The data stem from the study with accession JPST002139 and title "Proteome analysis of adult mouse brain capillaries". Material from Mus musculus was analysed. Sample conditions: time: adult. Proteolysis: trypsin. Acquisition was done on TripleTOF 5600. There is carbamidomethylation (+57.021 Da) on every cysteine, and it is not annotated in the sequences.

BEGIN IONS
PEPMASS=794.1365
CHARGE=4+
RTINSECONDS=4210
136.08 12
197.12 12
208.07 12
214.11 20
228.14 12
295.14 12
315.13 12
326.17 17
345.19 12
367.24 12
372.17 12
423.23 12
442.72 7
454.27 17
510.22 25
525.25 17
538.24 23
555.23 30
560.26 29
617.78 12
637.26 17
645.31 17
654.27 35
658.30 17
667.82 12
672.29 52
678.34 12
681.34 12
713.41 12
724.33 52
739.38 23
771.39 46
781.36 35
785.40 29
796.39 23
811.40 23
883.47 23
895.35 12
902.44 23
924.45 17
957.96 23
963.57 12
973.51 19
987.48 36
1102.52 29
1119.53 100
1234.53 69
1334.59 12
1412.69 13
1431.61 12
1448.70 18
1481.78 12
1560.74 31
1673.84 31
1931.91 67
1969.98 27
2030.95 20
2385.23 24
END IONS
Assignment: EEEANVVLTGTVEEILNVDPVQHTYSCK - 90%
Calculated mass: 3172.5234 Da | Precursor error: -2.1 ppm | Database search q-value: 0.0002 | Protein: Agrin (Agrn, M0QWP1) | Protein's organism: Mus musculus | Precursor neutral mass: 3172.517 Da
Peak annotations:
1119.53  y9
560.26  y9++
1234.53  y10
617.78  y10++
724.33  y12++
1560.74  y13
1673.84  y14
1931.91  y16
2030.95  y17
672.29  b6
658.30  y11-H2O++
957.96  y16-NH3++
654.27  b6-H2O
315.13  internal-EAN
372.17  internal-EEI
136.08  imm(Y)